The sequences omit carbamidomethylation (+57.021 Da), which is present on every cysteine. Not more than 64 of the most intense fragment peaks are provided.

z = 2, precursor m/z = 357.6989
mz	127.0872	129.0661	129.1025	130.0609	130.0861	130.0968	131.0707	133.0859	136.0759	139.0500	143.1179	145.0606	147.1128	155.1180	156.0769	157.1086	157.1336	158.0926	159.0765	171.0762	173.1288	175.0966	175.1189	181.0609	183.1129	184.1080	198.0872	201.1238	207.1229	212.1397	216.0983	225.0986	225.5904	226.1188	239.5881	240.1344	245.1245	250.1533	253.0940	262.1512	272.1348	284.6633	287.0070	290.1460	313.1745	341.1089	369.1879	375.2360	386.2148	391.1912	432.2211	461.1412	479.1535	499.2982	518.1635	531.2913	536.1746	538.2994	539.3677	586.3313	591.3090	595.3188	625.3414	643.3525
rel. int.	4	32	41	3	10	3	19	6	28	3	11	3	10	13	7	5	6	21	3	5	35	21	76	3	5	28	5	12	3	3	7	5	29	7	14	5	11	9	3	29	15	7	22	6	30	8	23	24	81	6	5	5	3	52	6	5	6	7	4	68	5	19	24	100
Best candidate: GAPNISR, 30% / AGPNSLR, 20% / ASGLPNR, 15%
Another sequence also explains some of the peaks.
Fragment ions (best match):
| m/z | ion |
|---|---|
| 175.12 | y(1) |
| 262.15 | y(2) |
| 375.24 | y(3) |
| 586.33 | y(5) |
| 129.07 | b(2) |
| 226.12 | b(3) |
| 157.11 | y(1)-H2O |
| 158.09 | y(1)-NH3 |
| 245.12 | y(2)-NH3 |
| 284.66 | y(5)-H2O^2+ |

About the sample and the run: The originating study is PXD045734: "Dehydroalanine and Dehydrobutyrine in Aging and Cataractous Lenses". This one is from Homo sapiens. The sample: material: lens fiber cells; extract: urea-insoluble fraction; lens region: cortex. Protease: trypsin. Data were collected with HCD fragmentation on Q Exactive.